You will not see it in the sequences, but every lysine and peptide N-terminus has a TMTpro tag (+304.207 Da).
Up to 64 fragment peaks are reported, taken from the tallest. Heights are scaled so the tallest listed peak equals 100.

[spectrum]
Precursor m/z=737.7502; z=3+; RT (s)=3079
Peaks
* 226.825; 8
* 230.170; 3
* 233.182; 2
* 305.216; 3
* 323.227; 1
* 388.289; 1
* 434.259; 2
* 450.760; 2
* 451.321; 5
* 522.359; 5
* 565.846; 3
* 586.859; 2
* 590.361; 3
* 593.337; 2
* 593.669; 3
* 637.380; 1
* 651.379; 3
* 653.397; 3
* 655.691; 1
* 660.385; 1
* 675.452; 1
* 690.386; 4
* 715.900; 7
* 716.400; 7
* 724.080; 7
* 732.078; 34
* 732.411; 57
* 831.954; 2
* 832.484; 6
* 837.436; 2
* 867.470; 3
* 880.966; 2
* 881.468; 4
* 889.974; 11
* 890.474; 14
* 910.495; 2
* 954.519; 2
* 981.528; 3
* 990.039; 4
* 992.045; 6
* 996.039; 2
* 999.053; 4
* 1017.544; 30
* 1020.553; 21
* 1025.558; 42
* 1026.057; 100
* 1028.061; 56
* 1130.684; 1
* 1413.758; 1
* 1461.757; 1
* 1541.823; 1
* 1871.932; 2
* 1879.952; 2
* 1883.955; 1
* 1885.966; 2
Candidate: ERLEALREEQMAK
Confidence: near certain, 99%
Modified residues: only the fixed ones
Molecular formula: C82[13C]14H165N23[15N]4O29S
Precursor mass error: -2.3 ppm
Intensity explained: 32%
Cleavages seen: 9 of 12
Neutral mass: 2210.229 Da
Residues the ladder does not order: L3-E4, A5-R7
Ion assignments: 305.216 (tag ion), 434.259 (b1), 451.321 (y1), 522.359 (y2), 586.859 (b7++), 590.361 (b2), 593.337 (y12+++), 593.669 (y12+++ 13C), 651.379 (b8++), 653.397 (y3), 675.452 (a3), 690.386 (y9++), 715.900 (b9++), 716.400 (b9++ 13C), 732.078 (parent-NH3+++), 732.411 (parent-NH3+++ 13C), 832.484 (b4), 880.966 (b12++), 881.468 (b12++ 13C), 910.495 (y5), 1413.758 (b9-NH3), 1541.823 (b10-NH3)

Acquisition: Proteolysis: trypsin. Instrument for these spectra: Orbitrap Fusion Lumos.